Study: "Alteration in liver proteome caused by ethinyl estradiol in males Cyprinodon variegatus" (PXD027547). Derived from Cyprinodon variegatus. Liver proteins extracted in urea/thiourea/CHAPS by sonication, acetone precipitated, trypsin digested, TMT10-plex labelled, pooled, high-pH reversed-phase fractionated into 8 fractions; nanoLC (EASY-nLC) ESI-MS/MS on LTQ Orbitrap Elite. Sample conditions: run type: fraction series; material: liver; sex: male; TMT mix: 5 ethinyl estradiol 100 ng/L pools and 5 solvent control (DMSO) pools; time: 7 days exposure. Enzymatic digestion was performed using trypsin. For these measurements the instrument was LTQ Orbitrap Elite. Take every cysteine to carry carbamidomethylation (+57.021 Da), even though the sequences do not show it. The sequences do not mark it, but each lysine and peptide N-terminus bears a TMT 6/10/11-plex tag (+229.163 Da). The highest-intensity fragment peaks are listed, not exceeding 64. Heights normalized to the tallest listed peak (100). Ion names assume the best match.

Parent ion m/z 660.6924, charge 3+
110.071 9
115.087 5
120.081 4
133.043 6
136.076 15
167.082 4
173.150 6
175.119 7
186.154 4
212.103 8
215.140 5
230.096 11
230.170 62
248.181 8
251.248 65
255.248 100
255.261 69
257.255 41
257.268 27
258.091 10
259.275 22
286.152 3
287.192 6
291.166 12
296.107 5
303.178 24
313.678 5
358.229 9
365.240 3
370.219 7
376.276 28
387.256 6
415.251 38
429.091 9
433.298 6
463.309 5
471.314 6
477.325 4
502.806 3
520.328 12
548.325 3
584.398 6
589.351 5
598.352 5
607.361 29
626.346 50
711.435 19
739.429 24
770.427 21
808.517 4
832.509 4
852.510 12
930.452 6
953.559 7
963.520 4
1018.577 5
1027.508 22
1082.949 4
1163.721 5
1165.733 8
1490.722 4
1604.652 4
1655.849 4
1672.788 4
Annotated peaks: 376.276 -> y1 +K | 463.309 -> y2 +S | 520.328 -> y3 +G | 607.361 -> y4 +S | 770.427 -> y5 +Y | 930.452 -> y6 +C | 1027.508 -> y7 +P | 287.192 -> b1 +G | 415.251 -> b2 +Q | 626.346 -> b4 +PN | 739.429 -> b5 +L | 852.510 -> b6 +L | 953.559 -> b7 +T | 589.351 -> y4-H2O | 387.256 -> a2 | 598.352 -> a4 | 711.435 -> a5 | 133.043 -> immonium C(cam) | 136.076 -> immonium Y | 230.170 -> intact tag
Proposed peptides:
#1 GQPNLLTPCYSGSK - 99%
PTMs: only the fixed ones
Molecular formula: C81[13C]8H144N20[15N]2O26S
Calculated monoisotopic mass: 1979.0552 Da
Precursor error: +0.1 ppm
Backbone bonds with an ion: 12 of 13
Measured neutral mass: 1979.055 Da
Residues the ladder does not order: P3-N4